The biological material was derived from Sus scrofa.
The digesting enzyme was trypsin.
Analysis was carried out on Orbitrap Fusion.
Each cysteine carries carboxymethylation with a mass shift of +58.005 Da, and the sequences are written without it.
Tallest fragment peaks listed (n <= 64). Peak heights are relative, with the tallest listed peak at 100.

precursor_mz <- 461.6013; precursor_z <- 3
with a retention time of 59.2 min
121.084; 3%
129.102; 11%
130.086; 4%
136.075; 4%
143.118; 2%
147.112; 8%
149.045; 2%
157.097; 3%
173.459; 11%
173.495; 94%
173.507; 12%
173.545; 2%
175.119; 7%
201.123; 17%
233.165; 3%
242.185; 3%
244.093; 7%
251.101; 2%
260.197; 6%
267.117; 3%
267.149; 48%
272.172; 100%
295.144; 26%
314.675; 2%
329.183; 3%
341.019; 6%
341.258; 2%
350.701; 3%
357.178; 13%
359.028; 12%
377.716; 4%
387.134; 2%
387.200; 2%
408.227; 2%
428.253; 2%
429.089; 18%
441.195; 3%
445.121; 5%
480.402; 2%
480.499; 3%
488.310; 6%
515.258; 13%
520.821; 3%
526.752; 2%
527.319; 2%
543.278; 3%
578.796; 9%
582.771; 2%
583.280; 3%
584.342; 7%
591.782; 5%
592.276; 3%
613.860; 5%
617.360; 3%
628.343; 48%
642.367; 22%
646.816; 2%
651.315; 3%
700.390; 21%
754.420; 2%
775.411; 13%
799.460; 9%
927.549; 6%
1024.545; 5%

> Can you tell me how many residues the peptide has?
The peptide has 13 residues.

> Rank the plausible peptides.
1) VGGEIKVPDVELK | 0.99

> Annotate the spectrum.
642.37 [y12 2+]; 700.39 [y6]; 129.10 [a2]; 799.46 [y7]; 147.11 [y1]; 584.34 [b6]; 927.55 [y8]; 260.20 [y2]; 488.31 [y4]; 613.86 [y11 2+]; 130.09 [y1-NH3]; 242.19 [y2-H2O]; 520.82 [y9 2+]; 157.10 [b2]; 350.70 [y6 2+]